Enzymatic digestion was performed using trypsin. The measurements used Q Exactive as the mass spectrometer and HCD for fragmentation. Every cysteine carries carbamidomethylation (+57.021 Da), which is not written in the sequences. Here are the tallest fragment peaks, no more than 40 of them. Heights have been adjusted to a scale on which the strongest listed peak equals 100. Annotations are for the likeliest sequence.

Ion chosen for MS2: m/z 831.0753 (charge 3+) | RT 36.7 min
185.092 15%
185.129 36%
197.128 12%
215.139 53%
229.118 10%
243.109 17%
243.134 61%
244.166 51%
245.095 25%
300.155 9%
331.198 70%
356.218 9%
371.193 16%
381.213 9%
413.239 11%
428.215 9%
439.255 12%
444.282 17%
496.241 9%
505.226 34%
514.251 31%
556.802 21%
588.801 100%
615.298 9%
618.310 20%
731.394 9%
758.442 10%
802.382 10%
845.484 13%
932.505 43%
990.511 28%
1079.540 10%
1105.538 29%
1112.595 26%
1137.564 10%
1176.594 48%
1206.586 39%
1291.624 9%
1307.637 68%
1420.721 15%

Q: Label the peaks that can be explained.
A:
244.17  y2
331.20  y3
444.28  y4
758.44  y7
932.51  y9
1079.54  y10
1176.59  y11
588.80  y11²⁺
1291.62  y12
185.13  b2
413.24  b4
802.38  b8
1112.60  y11-CH4SO
556.80  y11-CH4SO²⁺
185.09  int PS
197.13  int LT-H2O
215.14  int LT
229.12  int ID
245.10  int PM(+15.99)
300.16  int IDA
514.25  int PSLTD

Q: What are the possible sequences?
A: AIIDAGCTPSLTDPM(+15.99)SSNTVISPK
Reliability: confident, 99%
Close rivals: none

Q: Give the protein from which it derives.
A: Methyltransferase MtaA/CmuA family (Cthe_2785, A3DJ55, Acetivibrio thermocellus), residues 188 to 211.

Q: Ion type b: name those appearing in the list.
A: b2, b4 and b8.

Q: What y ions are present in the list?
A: y2, y3, y4, y7, y9, y10, y11 and y12.